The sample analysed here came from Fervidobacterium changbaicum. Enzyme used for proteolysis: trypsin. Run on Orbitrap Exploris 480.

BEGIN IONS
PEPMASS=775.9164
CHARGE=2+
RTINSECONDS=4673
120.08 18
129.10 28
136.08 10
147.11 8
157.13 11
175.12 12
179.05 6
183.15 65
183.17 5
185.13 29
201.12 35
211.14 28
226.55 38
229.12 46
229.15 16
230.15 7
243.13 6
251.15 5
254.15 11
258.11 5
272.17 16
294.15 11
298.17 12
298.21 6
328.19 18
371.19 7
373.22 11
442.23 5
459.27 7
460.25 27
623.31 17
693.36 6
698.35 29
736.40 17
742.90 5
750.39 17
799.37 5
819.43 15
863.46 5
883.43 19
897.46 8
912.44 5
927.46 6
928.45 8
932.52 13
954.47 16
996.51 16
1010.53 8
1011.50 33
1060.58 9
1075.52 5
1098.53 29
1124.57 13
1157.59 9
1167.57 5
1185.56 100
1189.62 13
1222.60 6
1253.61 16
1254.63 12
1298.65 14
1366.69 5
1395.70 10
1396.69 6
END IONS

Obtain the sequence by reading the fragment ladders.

The precursor's neutral mass is 1549.818 Da, given m/z 775.9164 and charge 2+.

The y ladder begins at 19.018 (water plus a proton) and is read from the C-terminus:
y1 175.12: +156.10 = R
y3 373.22: +198.10 = possibly P + T (order not shown)
y4 460.25: +87.03 = S
y5 623.31: +163.06 = Y
y6 736.40: +113.09 = L/I
y7 883.43: +147.03 = M(+15.99)
y8 996.51: +113.08 = L/I
y9 1124.57: +128.06 = Q
y10 1253.61: +129.04 = E
y11 1366.69: +113.08 = L/I
End of the y ladder to MH+: 184.14 = possibly A + L/I (order not shown)

Stepping through the b ions from the N-terminus, beginning from a proton (1.007):
b2 185.13: +184.12 = possibly A + L/I (order not shown)
b3 298.21: +113.08 = L/I

Partial sequence: [184.12 Da]LEQLM(+15.99)LYS[198.10 Da]R. I and L are not distinguished.

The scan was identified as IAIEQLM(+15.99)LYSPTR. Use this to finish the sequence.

IA accounts for the 184.12 gap (calc. 184.121).
PT accounts for the 198.10 gap (calc. 198.100).
The whole peptide comes to 1549.817 Da, against 1549.818 measured.

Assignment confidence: 99%
Interpreted peaks: 136.08 imm Y | 157.13 a2+ | 175.12 y1+ | 185.13 b2+ | 298.21 b3+ | 371.19 int. IEQ | 373.22 y3+ | 442.23 y7++ | 460.25 y4+ | 623.31 y5+ | 736.40 y6+ | 819.43 y7-CH4SO+ | 883.43 y7+ | 932.52 y8-CH4SO+ | 996.51 y8+ | 1060.58 y9-CH4SO+ | 1124.57 y9+ | 1189.62 y10-CH4SO+ | 1253.61 y10+ | 1366.69 y11+